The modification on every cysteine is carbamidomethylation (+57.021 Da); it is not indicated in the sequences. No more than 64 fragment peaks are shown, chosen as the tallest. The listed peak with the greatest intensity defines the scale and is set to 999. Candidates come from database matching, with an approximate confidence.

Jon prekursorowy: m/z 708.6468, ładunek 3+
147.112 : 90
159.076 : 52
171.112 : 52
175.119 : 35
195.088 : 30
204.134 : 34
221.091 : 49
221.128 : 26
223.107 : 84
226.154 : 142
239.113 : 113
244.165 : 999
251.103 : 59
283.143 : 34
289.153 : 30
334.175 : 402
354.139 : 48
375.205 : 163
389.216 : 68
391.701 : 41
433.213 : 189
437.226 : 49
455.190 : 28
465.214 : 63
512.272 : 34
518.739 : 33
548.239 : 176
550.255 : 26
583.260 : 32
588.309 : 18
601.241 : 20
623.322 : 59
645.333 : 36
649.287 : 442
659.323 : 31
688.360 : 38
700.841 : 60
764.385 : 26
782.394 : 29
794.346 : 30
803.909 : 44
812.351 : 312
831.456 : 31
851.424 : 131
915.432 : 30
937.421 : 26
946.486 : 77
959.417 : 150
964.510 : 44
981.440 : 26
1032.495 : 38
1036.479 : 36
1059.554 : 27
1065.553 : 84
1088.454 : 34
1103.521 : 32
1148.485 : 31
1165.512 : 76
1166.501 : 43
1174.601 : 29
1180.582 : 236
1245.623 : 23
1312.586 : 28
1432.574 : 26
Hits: {"YSSNLKNNDEFYTDSNGR": 0.90}
Mods: none
Cleavages seen: 8 of 17
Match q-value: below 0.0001
Precursor neutral mass: 2122.919 Da
Residues whose order the peaks leave open: Y1-S2, S3-D9, S15-G17
Peak identities: 175.119 -> y1, 223.107 -> a2, 251.103 -> b2, 433.213 -> y4, 518.739 -> b9(2+), 548.239 -> y5, 583.260 -> b10(2+), 649.287 -> y6, 794.346 -> y7-H2O, 812.351 -> y7, 937.421 -> y16(2+), 959.417 -> y8, 1036.479 -> b9, 1088.454 -> y9, 1148.485 -> b10-NH3, 1165.512 -> b10, 1312.586 -> b11

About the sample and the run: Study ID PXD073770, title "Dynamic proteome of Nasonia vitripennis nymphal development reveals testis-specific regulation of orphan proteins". The sample comes from Nasonia vitripennis. The protease used was trypsin. Instrument = Q Exactive HF.